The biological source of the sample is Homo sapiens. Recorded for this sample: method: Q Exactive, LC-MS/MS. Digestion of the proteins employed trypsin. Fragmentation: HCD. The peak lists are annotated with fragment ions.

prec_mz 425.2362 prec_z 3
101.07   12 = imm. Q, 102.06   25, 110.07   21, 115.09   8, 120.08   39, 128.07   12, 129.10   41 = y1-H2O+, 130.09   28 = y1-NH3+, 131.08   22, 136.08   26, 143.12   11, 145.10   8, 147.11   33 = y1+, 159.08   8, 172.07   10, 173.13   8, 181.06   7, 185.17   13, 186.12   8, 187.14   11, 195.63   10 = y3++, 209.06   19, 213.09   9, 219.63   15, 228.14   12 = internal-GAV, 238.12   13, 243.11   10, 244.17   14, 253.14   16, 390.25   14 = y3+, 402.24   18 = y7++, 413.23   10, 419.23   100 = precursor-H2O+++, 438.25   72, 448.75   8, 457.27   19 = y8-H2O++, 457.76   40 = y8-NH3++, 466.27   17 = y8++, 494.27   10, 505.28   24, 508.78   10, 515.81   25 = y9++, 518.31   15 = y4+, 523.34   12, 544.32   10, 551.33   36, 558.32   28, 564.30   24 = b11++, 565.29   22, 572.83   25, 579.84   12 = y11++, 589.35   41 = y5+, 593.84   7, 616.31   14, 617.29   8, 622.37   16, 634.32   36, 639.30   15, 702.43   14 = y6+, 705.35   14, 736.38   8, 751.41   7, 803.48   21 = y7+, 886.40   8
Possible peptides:
1) N[Deamidated]GAVQTIAQRSK 0.95
Modified residues: deamidation on N1 | Theoretical neutral mass: 1272.6786 Da | Explained intensity: 40% | Organism: Homo sapiens | Measured neutral mass: 1272.687 Da | Order not shown by the fragments: G2-A3, R10-S11